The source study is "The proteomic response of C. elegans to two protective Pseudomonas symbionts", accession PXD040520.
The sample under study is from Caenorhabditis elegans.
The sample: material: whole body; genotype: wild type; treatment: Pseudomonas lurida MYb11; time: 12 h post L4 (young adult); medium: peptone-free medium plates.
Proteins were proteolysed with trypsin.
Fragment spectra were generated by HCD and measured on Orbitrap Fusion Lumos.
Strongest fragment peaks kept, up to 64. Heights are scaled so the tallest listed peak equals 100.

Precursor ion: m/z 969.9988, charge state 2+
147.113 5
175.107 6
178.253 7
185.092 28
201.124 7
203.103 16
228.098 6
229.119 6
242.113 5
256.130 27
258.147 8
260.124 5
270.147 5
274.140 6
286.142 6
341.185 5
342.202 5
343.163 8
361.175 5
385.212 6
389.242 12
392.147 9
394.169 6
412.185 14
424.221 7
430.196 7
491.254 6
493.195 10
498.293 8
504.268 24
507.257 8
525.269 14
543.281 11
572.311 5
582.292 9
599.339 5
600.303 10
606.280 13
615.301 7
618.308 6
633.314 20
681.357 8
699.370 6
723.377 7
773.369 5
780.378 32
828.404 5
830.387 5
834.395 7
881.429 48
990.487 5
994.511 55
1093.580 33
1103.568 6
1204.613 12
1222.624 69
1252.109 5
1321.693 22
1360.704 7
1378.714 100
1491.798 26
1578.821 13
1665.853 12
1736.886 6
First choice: TTASSLGVEVLTFEDLEK
Posterior probability: 99%
Calculated monoisotopic mass: 1937.9834 Da
Precursor error: -0.2 ppm
Matched intensity: 82%
Backbone bonds with an ion: 15 of 17
Measured neutral mass: 1937.983 Da
Order not fixed by the main ion series: L16-E17
Peak annotations:
147.113 5 y1
175.107 6 a2
178.253 7 ?
185.092 28 b2-H2O
201.124 7 SL internal
203.103 16 b2
228.098 6 ?
229.119 6 VE internal
242.113 5 TAS-H2O internal
256.130 27 b3-H2O
258.147 8 y2-H2O
260.124 5 TAS internal
270.147 5 ?
274.140 6 b3
286.142 6 GVE internal
341.185 5 ?
342.202 5 EVL internal
343.163 8 b4-H2O
361.175 5 b4
385.212 6 GVEV internal
389.242 12 y3
392.147 9 FED internal
394.169 6 ?
412.185 14 ?
424.221 7 ?
430.196 7 b5-H2O
491.254 6 LTFE internal
493.195 10 TFED internal
498.293 8 ?
504.268 24 y4
507.257 8 ?
525.269 14 ?
543.281 11 b6-H2O
572.311 5 ?
582.292 9 ?
599.339 5 ?
600.303 10 b7-H2O
606.280 13 ?
615.301 7 y5-H2O
618.308 6 b7
633.314 20 y5
681.357 8 ?
699.370 6 b8-H2O
723.377 7 ?
773.369 5 ?
780.378 32 y6
828.404 5 b9-H2O
830.387 5 ?
834.395 7 ?
881.429 48 y7
990.487 5 ?
994.511 55 y8
1093.580 33 y9
1103.568 6 ?
1204.613 12 y10-H2O
1222.624 69 y10
1252.109 5 ?
1321.693 22 y11
1360.704 7 y12-H2O
1378.714 100 y12
1491.798 26 y13
1578.821 13 y14
1665.853 12 y15
1736.886 6 y16